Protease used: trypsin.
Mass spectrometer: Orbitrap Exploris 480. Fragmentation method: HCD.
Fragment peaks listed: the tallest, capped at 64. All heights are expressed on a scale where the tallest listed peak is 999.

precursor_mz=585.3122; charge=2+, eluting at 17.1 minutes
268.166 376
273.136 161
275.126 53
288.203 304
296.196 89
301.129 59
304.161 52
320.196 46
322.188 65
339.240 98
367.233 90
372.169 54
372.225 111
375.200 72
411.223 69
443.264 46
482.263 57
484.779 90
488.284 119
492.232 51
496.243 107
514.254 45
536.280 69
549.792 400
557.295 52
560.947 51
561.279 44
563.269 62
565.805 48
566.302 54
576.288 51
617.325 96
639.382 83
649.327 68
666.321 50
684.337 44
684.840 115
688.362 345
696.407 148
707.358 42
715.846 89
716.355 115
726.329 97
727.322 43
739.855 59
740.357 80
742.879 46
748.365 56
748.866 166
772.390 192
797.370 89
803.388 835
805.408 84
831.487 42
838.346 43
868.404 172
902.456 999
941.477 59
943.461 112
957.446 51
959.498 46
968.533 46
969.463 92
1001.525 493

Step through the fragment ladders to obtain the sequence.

The precursor is at m/z 585.3122, its charge is 2+, and its neutral mass is 1168.610 Da.

y fragments, read from the C-terminus, starting with one water and one proton (19.018):
y2 304.161: +285.143 = a gap consistent with E + R, or V + W
y3 375.200: +71.039 = A
y4 488.284: +113.084 = L/I
y5 617.325: +129.041 = E
y6 688.362: +71.037 = A
y7 803.388: +115.026 = D
y8 902.456: +99.068 = V
y9 1001.525: +99.069 = V
Delta mass, final y ion to intact peptide (MH+): 168.09 = a gap consistent with A + P

Starting from a proton (1.007), the b series reads from the N-terminus:
b ion 268.166: +267.159 = a gap, not read here
b ion 367.233: +99.067 = V
b ion 482.263: +115.030 = D

Combined: <gap 168.09>VVDAELA<gap 285.143>. These steps give only the mass of each gap. L stands for leucine or isoleucine, which have the same mass.

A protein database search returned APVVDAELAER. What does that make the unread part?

AP weighs 168.090, for the gap of 168.09.
ER weighs 285.144, for the gap of 285.143.
Total: 1168.609 Da calculated, 1168.610 Da from the precursor.

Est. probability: 99%
Explained peaks:
y2	304.161
y3	375.200
y4	488.284
y5	617.325
y6	688.362
y7	803.388
y8	902.456
y9	1001.525
y10(2+)	549.792
b3	268.166
b4	367.233
b5	482.263
a4	339.240
internal PVV	296.196
internal PVVD	411.223